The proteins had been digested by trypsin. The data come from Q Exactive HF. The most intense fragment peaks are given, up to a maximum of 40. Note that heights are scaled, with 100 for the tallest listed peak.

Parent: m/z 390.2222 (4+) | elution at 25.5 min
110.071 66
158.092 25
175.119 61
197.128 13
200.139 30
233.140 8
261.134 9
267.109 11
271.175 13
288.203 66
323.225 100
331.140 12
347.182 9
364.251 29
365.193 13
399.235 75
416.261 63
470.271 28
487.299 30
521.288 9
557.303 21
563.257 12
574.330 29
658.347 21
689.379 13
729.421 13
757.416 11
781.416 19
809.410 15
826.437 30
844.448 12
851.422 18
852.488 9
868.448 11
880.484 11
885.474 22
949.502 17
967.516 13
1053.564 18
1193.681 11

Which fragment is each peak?
y1: 175.119
y2: 288.203
y3: 416.261
y4: 487.299
y5: 574.330
b5: 885.474
y1-NH3: 158.092
y2-NH3: 271.175
y3-NH3: 399.235
y4-NH3: 470.271
y5-NH3: 557.303
b4-NH3: 781.416
b5-NH3: 868.448
b6-NH3: 967.516
b7-H2O: 1053.564
internal HE: 267.109
H immonium: 110.071

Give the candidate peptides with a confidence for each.
[TMTpro]-NIHESVSAQIR - near certain, 99%

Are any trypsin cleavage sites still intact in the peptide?
Missed sites: 0.

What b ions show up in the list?
b5.

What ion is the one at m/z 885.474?
The peak at m/z 885.474 comes from b5, that is, the first 5 residues (NIHES), charge 1+.